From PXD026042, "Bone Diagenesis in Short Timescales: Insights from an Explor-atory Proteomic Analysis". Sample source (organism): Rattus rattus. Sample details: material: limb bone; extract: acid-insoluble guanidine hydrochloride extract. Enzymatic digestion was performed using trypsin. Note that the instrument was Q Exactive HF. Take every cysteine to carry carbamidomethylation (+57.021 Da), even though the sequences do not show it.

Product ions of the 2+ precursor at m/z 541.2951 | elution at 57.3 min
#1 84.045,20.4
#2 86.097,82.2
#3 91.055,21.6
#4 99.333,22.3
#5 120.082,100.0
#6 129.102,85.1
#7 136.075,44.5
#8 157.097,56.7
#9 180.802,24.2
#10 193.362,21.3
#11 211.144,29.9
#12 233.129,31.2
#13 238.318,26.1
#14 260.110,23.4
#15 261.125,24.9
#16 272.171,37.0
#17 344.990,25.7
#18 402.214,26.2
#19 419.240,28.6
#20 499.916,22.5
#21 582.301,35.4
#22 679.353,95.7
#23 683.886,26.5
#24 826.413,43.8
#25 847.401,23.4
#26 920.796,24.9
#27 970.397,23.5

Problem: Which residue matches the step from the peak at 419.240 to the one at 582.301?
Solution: The interval measures 163.061 and matches tyrosine (Y), residue mass 163.063.

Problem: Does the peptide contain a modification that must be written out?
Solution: No, there is none to report.

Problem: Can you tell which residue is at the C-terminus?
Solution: Arginine [R].

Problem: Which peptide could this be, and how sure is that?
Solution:
1) GVVFPYFPR	0.99

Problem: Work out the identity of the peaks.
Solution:
120.082  imm(F)
679.353  y5
129.102  a2
157.097  b2
136.075  imm(Y)
826.413  y6
272.171  y2
582.301  y4
233.129  internal PY-CO
419.240  y3
402.214  y3-NH3
261.125  internal PY

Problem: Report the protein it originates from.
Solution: Hyaluronan and proteoglycan link protein 1 (Hapln1, P03994, Rattus norvegicus), residues 158 to 166.

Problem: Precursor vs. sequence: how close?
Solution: The expected m/z is 541.2951, making the error 0.0 ppm.